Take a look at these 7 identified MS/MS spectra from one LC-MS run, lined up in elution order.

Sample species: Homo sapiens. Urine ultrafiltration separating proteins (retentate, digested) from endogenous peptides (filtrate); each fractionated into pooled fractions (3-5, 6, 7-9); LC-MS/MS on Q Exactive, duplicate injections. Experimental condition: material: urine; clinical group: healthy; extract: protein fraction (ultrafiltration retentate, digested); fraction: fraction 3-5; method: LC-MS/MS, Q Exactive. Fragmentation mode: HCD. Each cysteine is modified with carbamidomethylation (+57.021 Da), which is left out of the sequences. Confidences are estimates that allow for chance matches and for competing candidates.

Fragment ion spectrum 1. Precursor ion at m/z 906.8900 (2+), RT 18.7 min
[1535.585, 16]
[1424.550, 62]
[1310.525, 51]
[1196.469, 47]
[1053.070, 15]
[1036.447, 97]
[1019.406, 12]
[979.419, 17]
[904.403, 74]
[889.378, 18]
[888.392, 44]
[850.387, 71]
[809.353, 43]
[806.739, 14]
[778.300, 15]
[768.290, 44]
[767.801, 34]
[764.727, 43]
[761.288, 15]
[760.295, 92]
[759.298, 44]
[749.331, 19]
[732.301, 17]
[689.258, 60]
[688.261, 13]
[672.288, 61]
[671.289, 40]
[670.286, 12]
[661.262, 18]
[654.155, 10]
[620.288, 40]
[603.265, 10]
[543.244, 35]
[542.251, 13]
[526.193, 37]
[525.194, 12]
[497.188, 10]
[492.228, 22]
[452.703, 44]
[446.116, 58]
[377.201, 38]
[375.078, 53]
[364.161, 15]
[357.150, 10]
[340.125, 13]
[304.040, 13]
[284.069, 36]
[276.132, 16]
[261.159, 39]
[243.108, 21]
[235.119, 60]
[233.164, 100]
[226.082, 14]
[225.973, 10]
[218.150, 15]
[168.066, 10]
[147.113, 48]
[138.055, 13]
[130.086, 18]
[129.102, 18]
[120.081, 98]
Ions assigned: 147.113 -> y1, 377.201 -> y3, 492.228 -> y4, 620.288 -> y5, 749.331 -> y6, 850.387 -> y7, 979.419 -> y8, 1036.447 -> y9, 1196.469 -> y10, 1310.525 -> y11, 1424.550 -> y12, 261.159 -> b2, 129.102 -> y1-H2O, 130.086 -> y1-NH3, 603.265 -> y5-NH3, 732.301 -> y6-NH3, 1019.406 -> y9-NH3, 1535.585 -> y13-NH3, 767.801 -> y13-H2O^2, 768.290 -> y13-NH3^2, 233.164 -> a2, 243.108 -> int(QN), 276.132 -> int(FQ), 357.150 -> int(QNN), 120.081 -> F immonium
Match: LFQNNCGETEQDTEK (prob. 99%)
Intensity explained: 47%; From protein: Endonuclease domain-containing 1 protein (ENDOD1, O94919); Taxon: Homo sapiens

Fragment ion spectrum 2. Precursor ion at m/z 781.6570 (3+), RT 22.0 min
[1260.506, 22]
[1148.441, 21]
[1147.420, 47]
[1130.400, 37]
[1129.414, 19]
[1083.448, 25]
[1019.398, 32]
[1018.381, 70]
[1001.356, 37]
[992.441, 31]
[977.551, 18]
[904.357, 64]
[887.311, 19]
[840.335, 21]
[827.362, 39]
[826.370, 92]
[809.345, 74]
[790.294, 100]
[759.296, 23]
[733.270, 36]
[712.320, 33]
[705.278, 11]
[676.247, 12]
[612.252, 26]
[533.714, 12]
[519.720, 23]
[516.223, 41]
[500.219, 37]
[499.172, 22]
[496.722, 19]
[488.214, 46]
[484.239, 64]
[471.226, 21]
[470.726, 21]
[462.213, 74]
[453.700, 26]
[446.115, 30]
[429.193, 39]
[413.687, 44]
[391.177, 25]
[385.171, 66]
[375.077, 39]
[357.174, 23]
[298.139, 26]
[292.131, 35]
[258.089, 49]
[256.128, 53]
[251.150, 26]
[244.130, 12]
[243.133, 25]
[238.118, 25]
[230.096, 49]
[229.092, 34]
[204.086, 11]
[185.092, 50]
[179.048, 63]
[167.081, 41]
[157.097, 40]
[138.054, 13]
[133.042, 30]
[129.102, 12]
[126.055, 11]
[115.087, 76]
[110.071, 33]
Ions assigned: 179.048 -> y1, 292.131 -> y2, 429.193 -> y3, 516.223 -> y4, 676.247 -> y5, 733.270 -> y6, 790.294 -> y7, 1018.381 -> y9, 1147.420 -> y10, 1260.506 -> y11, 759.296 -> y13^2, 185.092 -> b2, 256.128 -> b3, 385.171 -> b4, 484.239 -> b5, 712.320 -> b7, 826.370 -> b8, 1083.448 -> b10, 887.311 -> y8-NH3, 1001.356 -> y9-NH3, 1129.414 -> y10-H2O, 1130.400 -> y10-NH3, 167.081 -> b2-H2O, 238.118 -> b3-H2O, 809.345 -> b8-NH3, 157.097 -> a2, 357.174 -> a4, 229.092 -> int(NN), 230.096 -> int(PC-CO), 243.133 -> int(LE), 251.150 -> int(HL), 258.089 -> int(PC), 298.139 -> int(PAE), 500.219 -> int(PCLE), 110.071 -> H immonium, 133.042 -> C(cam) immonium
Match: SPAEVNNNPCLENNGGCSHLC (prob. 99%)
Intensity explained: 65%; From protein: Low-density lipoprotein receptor-related protein 2 (LRP2, P98164); Taxon: Homo sapiens

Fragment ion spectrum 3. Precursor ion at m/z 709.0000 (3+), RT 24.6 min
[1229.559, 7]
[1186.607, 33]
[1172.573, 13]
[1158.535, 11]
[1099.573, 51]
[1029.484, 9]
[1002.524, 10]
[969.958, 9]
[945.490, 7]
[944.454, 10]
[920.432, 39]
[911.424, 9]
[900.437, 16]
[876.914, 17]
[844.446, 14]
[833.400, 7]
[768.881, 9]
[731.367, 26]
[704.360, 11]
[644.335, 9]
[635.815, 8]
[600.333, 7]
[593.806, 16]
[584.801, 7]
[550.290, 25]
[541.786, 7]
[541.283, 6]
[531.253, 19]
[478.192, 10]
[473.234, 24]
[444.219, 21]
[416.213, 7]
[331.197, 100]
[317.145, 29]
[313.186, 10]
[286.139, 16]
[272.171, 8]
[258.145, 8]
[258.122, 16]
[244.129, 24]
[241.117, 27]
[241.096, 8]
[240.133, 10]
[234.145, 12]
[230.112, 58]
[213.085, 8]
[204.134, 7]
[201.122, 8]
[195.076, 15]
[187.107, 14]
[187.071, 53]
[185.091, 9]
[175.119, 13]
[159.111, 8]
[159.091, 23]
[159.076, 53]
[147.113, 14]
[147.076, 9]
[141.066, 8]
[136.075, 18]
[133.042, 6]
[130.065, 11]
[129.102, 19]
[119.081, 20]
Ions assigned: 147.113 -> y1, 234.145 -> y2, 331.197 -> y3, 704.360 -> y12^2, 768.881 -> y13^2, 833.400 -> y14^2, 876.914 -> y15^2, 920.432 -> y16^2, 969.958 -> y17^2, 187.071 -> b2, 286.139 -> b3, 129.102 -> y1-H2O, 313.186 -> y3-H2O, 911.424 -> y16-H2O^2, 159.076 -> a2, 258.145 -> a3, 478.192 -> int(TNDF)
Match: N[Deamidated]AVSSEETNDFKQETLPSK (prob. 99%)
Intensity explained: 35%; From protein: Osteopontin (SPP1, P10451); Taxon: Homo sapiens

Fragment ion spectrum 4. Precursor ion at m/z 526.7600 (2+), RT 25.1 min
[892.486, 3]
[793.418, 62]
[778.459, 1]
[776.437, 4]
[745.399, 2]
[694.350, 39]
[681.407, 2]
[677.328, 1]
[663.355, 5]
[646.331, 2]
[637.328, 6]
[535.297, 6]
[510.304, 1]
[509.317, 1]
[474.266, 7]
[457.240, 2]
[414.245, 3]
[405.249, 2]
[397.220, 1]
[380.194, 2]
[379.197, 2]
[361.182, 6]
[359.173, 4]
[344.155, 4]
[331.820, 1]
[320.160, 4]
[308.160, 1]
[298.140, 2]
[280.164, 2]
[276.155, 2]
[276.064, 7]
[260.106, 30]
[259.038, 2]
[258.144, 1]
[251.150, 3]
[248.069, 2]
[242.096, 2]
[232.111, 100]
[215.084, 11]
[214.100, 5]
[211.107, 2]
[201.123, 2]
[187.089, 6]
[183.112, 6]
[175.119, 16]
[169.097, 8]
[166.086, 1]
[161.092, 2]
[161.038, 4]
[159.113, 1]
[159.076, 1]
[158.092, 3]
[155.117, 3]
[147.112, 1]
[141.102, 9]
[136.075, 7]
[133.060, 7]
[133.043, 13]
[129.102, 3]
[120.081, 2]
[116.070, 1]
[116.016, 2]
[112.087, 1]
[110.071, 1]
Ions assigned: 175.119 -> y1, 361.182 -> y3, 474.266 -> y4, 637.328 -> y5, 694.350 -> y6, 793.418 -> y7, 892.486 -> y8, 260.106 -> b2, 359.173 -> b3, 158.092 -> y1-NH3, 344.155 -> y3-NH3, 457.240 -> y4-NH3, 677.328 -> y6-NH3, 242.096 -> b2-H2O, 133.043 -> a1, 232.111 -> a2, 320.160 -> int(VGY), 112.087 -> R-NH3 immonium, 136.075 -> Y immonium
Match: CVVGYIGER (prob. 90%)
Intensity explained: 69%; From protein: Pro-epidermal growth factor (EGF, P01133); Taxon: Homo sapiens

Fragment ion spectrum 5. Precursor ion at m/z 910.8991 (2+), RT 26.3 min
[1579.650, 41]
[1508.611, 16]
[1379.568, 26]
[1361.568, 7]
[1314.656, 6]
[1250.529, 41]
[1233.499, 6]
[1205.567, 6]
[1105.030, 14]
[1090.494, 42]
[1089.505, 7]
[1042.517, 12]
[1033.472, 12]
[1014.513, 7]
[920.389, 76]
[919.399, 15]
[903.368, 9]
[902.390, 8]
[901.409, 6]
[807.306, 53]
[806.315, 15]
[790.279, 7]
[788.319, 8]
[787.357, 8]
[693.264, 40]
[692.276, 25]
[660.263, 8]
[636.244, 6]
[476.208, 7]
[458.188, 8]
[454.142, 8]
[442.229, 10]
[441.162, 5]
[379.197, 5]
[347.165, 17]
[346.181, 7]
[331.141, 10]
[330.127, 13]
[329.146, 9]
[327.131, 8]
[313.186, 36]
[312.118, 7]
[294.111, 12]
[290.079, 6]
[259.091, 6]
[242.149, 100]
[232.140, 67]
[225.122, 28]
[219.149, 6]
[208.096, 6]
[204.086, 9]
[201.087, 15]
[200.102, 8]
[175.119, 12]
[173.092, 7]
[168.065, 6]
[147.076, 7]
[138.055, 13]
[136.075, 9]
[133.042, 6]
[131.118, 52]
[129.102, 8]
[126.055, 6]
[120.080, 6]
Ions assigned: 175.119 -> y1, 232.140 -> y2, 347.165 -> y3, 476.208 -> y4, 636.244 -> y5, 693.264 -> y6, 807.306 -> y7, 920.389 -> y8, 1033.472 -> y9, 1090.494 -> y10, 1250.529 -> y11, 1379.568 -> y12, 1508.611 -> y13, 1579.650 -> y14, 242.149 -> b2, 313.186 -> b3, 442.229 -> b4, 788.319 -> b7, 901.409 -> b8, 790.279 -> y7-NH3, 903.368 -> y8-NH3, 1233.499 -> y11-NH3, 1361.568 -> y12-H2O, 225.122 -> b2-NH3, 902.390 -> prec-NH3^2, 173.092 -> int(AE-CO), 200.102 -> int(QA), 201.087 -> int(AE), 259.091 -> int(EE), 290.079 -> int(EC), 312.118 -> int(AEE-H2O), 329.146 -> int(QAE), 330.127 -> int(AEE), 331.141 -> int(CGI), 458.188 -> int(QAEE), 133.042 -> C(cam) immonium
Match: LQAEECGILNGCEN[Deamidated]GR (prob. 99%)
Intensity explained: 72%

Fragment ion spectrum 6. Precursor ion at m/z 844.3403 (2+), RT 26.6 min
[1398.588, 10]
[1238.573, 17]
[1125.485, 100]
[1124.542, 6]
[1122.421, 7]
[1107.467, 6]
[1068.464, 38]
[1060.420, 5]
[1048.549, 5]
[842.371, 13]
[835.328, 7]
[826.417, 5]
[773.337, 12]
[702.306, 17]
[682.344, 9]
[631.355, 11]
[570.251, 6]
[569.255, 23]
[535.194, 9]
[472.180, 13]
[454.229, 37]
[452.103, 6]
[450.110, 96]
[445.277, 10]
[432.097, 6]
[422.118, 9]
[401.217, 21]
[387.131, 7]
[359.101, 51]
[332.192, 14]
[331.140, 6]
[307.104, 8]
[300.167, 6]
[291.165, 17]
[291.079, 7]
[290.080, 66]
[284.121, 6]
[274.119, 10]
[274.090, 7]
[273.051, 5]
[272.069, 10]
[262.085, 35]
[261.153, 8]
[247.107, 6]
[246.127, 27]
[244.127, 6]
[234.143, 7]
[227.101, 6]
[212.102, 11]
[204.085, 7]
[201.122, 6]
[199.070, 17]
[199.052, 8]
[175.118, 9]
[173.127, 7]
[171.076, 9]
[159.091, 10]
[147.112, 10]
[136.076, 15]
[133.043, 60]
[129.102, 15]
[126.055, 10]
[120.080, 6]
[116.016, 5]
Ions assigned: 147.112 -> y1, 234.143 -> y2, 291.165 -> y3, 454.229 -> y4, 569.255 -> y5, 682.344 -> y6, 842.371 -> y7, 1068.464 -> y9, 1125.485 -> y10, 1238.573 -> y11, 1398.588 -> y12, 290.080 -> b2, 450.110 -> b3, 129.102 -> y1-H2O, 1107.467 -> y10-H2O, 272.069 -> b2-H2O, 432.097 -> b3-H2O, 133.043 -> a1, 262.085 -> a2, 422.118 -> a3, 835.328 -> prec-H2O^2, 227.101 -> int(PE), 246.127 -> int(CI-CO), 274.119 -> int(CI), 284.121 -> int(GPE), 331.140 -> int(CIG), 387.131 -> int(PEC), 136.076 -> Y immonium
Match: CECIGPECIDYGSK (prob. 99%)
Intensity explained: 65%; From protein: Twisted gastrulation protein homolog 1 (TWSG1, Q9GZX9); Taxon: Homo sapiens

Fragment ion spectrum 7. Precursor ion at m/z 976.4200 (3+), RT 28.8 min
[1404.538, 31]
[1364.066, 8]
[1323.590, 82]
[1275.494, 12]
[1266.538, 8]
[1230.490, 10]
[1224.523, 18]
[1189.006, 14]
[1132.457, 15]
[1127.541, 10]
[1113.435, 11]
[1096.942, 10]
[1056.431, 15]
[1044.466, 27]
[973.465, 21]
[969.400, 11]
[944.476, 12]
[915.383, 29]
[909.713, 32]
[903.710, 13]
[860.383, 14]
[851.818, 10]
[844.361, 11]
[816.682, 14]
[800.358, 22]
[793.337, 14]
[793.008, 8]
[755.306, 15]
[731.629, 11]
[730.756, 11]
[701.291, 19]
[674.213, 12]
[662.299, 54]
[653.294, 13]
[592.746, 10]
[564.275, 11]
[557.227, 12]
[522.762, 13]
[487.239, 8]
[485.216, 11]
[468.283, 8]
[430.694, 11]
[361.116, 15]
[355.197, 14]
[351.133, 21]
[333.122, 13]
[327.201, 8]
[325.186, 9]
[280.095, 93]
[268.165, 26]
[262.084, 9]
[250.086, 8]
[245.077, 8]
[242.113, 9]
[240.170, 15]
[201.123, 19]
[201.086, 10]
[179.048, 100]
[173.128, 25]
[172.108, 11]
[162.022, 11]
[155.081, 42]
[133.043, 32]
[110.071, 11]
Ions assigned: 179.048 -> y1, 280.095 -> y2, 351.133 -> y3, 969.400 -> y8, 1056.431 -> y9, 1323.590 -> y12, 662.299 -> y12^2, 1230.490 -> y22^2, 1364.066 -> y25^2, 909.713 -> y25^3, 201.123 -> b2, 355.197 -> b4, 468.283 -> b5, 262.084 -> y2-H2O, 333.122 -> y3-H2O, 653.294 -> y12-H2O^2, 173.128 -> a2, 327.201 -> a4, 155.081 -> int(PG), 201.086 -> int(AE), 242.113 -> int(SPG), 245.077 -> int(DE), 268.165 -> int(PGL), 325.186 -> int(PGLG), 361.116 -> int(ECA), 485.216 -> int(PGLGC), 110.071 -> H immonium, 133.043 -> C(cam) immonium
Match: LSPGLGCTDVDECAEPGLSHCHALATC (prob. 90%)
Intensity explained: 58%; From protein: Uromodulin (UMOD, P07911); Taxon: Homo sapiens